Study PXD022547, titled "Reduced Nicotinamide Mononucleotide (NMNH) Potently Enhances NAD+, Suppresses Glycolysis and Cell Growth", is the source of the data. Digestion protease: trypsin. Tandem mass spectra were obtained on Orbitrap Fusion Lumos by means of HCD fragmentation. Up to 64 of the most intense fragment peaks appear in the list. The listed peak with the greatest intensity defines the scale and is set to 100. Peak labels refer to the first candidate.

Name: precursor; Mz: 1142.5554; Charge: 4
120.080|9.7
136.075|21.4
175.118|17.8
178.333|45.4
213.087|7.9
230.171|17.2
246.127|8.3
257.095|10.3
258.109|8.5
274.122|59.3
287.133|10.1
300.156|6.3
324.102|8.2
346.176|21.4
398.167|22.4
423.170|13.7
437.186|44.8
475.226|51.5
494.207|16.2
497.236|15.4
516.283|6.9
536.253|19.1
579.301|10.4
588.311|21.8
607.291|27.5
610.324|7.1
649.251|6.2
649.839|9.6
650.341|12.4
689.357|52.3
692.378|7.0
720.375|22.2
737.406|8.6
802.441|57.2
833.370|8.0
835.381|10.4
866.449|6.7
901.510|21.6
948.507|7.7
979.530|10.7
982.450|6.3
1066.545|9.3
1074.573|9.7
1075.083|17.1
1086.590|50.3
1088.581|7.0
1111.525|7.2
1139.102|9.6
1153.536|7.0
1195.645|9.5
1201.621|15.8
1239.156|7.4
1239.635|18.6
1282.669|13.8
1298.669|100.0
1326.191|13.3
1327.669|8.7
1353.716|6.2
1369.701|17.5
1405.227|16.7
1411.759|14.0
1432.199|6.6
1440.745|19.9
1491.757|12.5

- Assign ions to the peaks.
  [(120.080, "Imm-F"), (136.075, "Imm-Y"), (175.118, "y1"), (213.087, "int(PD)"), (230.171, "tag ion"), (246.127, "a2"), (258.109, "int(EQ)"), (274.122, "b2"), (287.133, "y2-NH3"), (300.156, "int(ALD)"), (324.102, "int(C(cam)Y)"), (398.167, "int(PDGQ)"), (423.170, "int(C(cam)YV)"), (437.186, "b3"), (475.226, "y4"), (494.207, "int(C(cam)YVA)"), (497.236, "int(PDGQV)"), (536.253, "b4"), (588.311, "y5"), (607.291, "b5"), (649.839, "y12++"), (650.341, "y12++ iso1"), (689.357, "y6"), (692.378, "a6"), (720.375, "b6"), (737.406, "int(EK(tmt)SY)"), (802.441, "y7"), (901.510, "y8"), (1074.573, "y17++"), (1075.083, "y17++ iso1"), (1086.590, "y10"), (1139.102, "y18++"), (1195.645, "y19++"), (1201.621, "y11"), (1239.156, "y20++"), (1282.669, "y21++"), (1298.669, "y12"), (1326.191, "y22++"), (1369.701, "y23++"), (1405.227, "y24++"), (1411.759, "y13"), (1440.745, "y25++")]

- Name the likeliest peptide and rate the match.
  LC(cam)YVALDFEQEM(ox)ATAASSSSLEK(tmt)SYELPDGQVITIGNER
Probability: 0.99